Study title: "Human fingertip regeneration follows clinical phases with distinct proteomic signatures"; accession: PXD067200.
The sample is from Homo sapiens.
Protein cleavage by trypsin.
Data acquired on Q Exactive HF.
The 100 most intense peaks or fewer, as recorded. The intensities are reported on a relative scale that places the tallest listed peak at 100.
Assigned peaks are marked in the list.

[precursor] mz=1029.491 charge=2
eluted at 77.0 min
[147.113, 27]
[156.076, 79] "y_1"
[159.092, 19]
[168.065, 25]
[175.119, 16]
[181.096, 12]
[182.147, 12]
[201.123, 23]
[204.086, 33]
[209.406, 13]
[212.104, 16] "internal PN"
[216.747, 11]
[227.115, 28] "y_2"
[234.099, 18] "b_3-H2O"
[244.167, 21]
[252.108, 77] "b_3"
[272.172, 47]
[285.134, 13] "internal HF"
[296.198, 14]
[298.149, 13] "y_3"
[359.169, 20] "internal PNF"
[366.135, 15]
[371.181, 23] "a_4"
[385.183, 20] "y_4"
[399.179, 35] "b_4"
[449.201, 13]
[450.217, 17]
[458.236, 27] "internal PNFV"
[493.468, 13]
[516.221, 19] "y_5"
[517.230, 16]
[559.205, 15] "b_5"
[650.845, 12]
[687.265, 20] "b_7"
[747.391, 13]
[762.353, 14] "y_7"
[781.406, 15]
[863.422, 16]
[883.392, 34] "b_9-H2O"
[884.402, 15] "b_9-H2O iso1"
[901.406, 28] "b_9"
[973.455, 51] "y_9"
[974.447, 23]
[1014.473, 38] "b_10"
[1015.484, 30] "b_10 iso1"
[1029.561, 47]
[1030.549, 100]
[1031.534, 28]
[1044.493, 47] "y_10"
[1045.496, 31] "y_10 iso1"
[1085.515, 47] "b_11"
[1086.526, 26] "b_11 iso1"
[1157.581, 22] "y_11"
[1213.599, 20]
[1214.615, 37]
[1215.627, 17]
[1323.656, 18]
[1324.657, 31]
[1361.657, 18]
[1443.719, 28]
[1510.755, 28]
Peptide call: GGHFC[Carbamidomethyl]GATLIAPNFVMSAAH (near certain)
PTMs: carbamidomethylation on C5 | Theoretical neutral mass: 2056.9611 Da | Explained intensity: 50% | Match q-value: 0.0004 | Source protein: Neutrophil elastase (ELANE, P08246) | Termini: one end was not made by the enzyme